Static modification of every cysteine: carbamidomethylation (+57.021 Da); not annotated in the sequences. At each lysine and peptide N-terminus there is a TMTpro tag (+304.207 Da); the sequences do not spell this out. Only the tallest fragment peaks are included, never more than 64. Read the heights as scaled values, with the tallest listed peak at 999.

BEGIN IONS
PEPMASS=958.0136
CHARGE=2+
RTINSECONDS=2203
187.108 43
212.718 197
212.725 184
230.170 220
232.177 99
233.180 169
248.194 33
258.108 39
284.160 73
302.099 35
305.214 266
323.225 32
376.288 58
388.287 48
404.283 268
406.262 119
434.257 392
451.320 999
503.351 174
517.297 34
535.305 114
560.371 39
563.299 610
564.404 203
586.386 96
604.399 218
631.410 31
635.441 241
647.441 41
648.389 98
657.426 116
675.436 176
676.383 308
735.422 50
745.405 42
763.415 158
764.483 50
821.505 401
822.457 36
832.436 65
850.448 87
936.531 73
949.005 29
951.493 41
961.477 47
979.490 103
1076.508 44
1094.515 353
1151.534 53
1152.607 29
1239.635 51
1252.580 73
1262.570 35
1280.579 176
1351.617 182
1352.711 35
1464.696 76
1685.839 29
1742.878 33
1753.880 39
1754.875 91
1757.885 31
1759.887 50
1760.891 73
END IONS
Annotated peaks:
m/z 451.320: y1
m/z 564.404: y2
m/z 635.441: y3
m/z 764.483: y4
m/z 821.505: y5
m/z 936.531: y6
m/z 1152.607: y8
m/z 1239.635: y9
m/z 1352.711: y10
m/z 434.257: b1
m/z 563.299: b2
m/z 676.383: b3
m/z 763.415: b4
m/z 850.448: b5
m/z 979.490: b6
m/z 1094.515: b7
m/z 1151.534: b8
m/z 1280.579: b9
m/z 1351.617: b10
m/z 1464.696: b11
m/z 745.405: b4-H2O
m/z 832.436: b5-H2O
m/z 961.477: b6-H2O
m/z 1076.508: b7-H2O
m/z 1262.570: b9-H2O
m/z 406.262: a1
m/z 535.305: a2
m/z 648.389: a3
m/z 735.422: a4
m/z 822.457: a5
m/z 951.493: a6
m/z 1252.580: a9
m/z 949.005: precursor-H2O(2+)
m/z 258.108: int. GEA
m/z 302.099: int. EDG
m/z 305.214: whole tag
Peptide: EELSSEDGEAIK (very high)
Modifications: only the fixed ones
Formula: C69[13C]14H137N15[15N]4O31
Calculated mass: 1914.0079 Da
Error: +2.5 ppm
Explained intensity: 68%
Order not shown by the fragments: none

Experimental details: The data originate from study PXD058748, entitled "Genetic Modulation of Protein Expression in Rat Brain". Organism(s): Rattus norvegicus. Recorded for this sample: material: whole brain. Protease: trypsin. Instrument used: Orbitrap Fusion. Fragmentation used: HCD.